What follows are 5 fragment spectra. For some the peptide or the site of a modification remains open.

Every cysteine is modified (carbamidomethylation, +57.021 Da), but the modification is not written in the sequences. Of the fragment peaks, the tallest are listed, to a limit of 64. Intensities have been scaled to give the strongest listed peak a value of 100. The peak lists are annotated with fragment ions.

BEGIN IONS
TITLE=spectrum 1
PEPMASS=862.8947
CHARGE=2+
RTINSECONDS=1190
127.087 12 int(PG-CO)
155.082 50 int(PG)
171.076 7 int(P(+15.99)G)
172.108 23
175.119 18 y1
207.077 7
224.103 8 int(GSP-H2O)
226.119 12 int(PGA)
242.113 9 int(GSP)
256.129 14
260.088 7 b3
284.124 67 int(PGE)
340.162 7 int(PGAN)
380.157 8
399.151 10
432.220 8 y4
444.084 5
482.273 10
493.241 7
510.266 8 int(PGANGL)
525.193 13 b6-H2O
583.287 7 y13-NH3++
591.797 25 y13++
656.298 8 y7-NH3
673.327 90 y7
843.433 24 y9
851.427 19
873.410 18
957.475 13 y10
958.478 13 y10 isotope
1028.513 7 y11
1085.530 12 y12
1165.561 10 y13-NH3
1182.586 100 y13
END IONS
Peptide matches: {"DGSPGEPGANGLP(+15.99)GAAGER": "moderate"}

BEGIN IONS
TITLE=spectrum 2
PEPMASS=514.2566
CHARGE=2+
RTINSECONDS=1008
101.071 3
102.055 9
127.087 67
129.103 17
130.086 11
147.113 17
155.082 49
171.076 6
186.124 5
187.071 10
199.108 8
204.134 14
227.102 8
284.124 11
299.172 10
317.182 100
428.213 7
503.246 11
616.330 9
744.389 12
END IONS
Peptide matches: not identified

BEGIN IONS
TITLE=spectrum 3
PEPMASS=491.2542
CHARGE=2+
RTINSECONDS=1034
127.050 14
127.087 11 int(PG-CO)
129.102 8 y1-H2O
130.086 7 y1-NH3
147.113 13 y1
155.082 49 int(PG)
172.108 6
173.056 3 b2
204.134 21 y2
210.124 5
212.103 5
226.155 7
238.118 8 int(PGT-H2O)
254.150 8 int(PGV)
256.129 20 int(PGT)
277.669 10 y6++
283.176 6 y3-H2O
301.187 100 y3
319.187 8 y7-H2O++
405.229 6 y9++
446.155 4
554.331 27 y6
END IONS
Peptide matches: {"GDPGTPGVPGK": "high"}
Formula: C42H68N12O15 | Order not shown by the fragments: G1-D2, P3-T5, P6-V8

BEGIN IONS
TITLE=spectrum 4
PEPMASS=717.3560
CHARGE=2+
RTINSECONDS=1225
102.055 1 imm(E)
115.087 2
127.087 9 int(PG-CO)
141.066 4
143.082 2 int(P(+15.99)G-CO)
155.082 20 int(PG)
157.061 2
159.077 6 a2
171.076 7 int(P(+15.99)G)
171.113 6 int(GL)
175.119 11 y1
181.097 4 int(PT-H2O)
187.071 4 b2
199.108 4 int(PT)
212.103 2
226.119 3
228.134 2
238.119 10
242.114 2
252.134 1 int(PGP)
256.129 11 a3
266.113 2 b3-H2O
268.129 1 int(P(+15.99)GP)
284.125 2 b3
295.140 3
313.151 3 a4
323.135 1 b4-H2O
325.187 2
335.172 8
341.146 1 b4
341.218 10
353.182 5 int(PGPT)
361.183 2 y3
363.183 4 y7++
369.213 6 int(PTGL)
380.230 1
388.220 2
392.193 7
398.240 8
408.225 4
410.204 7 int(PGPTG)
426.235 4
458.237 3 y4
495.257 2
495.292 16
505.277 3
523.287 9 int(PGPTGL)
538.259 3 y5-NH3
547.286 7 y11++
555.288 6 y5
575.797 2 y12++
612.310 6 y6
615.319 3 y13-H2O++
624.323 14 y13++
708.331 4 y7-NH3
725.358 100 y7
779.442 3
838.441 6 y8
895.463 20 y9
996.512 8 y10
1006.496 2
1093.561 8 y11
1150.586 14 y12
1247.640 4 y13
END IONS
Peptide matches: {"GEPGPTGLP(+15.99)GPPGER": "low", "GEPGPTGIP(+15.99)GPPGER": "low"}
Mass alone cannot separate the I and L versions.

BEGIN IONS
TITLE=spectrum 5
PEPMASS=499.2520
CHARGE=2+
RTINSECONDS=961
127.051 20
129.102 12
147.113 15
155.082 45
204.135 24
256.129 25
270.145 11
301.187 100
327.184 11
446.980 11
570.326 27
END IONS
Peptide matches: none found

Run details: Sample species: Homo sapiens. Protein cleavage by trypsin. Which instrument? Q Exactive.